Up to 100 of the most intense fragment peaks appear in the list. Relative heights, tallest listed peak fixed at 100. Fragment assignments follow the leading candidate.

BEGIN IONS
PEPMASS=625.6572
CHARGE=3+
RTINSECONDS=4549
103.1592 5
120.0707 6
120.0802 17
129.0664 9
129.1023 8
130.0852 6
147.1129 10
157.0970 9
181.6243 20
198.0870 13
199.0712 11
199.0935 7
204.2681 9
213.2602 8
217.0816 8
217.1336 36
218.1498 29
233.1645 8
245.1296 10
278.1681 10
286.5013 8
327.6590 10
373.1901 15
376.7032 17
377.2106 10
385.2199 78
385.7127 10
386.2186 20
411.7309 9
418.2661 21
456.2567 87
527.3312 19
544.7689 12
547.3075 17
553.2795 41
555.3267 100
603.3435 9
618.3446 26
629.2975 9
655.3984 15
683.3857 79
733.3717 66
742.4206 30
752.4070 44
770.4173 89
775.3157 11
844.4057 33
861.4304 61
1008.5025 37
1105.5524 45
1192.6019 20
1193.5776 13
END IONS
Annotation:
y1 147.1129
y2 218.1498
y4 418.2661
y5 547.3075
y6 618.3446
y7 733.3717
y8 861.4304
y9 1008.5025
y10 1105.5524
y10(2+) 553.2795
b3 385.2199
b4 456.2567
b5 555.3267
b5(2+) 278.1681
b6 683.3857
b7 770.4173
b7(2+) 385.7127
y1-H2O 129.1023
y1-NH3 130.0852
y8-NH3 844.4057
y10-NH3(2+) 544.7689
b7-H2O 752.4070
b7-H2O(2+) 376.7032
a5 527.3312
a7 742.4206
internal ES-H2O 199.0712
internal ES 217.0816
internal PF-CO 217.1336
internal PF 245.1296
internal PFQ 373.1901
imm F 120.0802
Putative IDs:
* RLN[Deamidated]AVQSPFQDAESIAK, probability 0.98
Chemical formula: C81H131N23O28
Monoisotopic mass: 1873.9534 Da
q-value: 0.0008
Neutral mass: 1873.950 Da

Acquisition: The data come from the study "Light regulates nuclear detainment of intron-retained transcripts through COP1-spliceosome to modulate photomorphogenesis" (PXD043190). The specimen is from Arabidopsis thaliana. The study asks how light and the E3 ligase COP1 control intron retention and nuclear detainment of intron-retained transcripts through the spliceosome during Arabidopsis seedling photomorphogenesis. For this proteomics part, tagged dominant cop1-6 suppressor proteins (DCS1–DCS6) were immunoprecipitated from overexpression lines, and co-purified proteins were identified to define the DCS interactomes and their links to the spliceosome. Experimental condition: genotype: DCS3 overexpression (HA tag); treatment: immunoprecipitation bait DCS3 (HA tag). The digest was prepared with trypsin. Acquisition details: instrument Orbitrap Fusion, fragmentation HCD.